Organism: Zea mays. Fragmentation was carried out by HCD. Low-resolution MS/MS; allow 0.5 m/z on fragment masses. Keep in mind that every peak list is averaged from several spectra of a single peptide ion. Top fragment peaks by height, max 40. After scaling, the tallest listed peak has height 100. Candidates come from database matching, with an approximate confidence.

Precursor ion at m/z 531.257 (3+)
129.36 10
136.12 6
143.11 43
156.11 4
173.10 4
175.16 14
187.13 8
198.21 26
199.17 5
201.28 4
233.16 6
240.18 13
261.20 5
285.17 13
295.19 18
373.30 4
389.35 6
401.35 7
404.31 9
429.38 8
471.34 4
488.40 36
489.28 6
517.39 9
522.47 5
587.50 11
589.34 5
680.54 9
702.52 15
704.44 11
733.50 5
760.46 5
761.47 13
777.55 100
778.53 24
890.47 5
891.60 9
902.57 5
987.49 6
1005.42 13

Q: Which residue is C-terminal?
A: It is arginine (R).

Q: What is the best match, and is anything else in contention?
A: RSEDTDGEDVSLLR (0.99)

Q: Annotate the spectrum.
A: 175.16 (y1), 401.35 (y3), 201.28 (y3^2+), 587.50 (y5), 702.52 (y6), 373.30 (b3), 187.13 (b3^2+), 589.34 (b5), 295.19 (b5^2+), 704.44 (b6), 761.47 (b7), 890.47 (b8), 1005.42 (b9), 987.49 (b9-H2O), 129.36 (a1), 488.40 (y4 or b4)

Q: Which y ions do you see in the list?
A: y1, y3, y5 and y6.

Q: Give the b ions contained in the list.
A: b3, b5, b6, b7, b8 and b9.

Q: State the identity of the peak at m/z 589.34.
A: Ion b5 is the peak at m/z 589.34: the first 5 residues (RSEDT), charge 1+.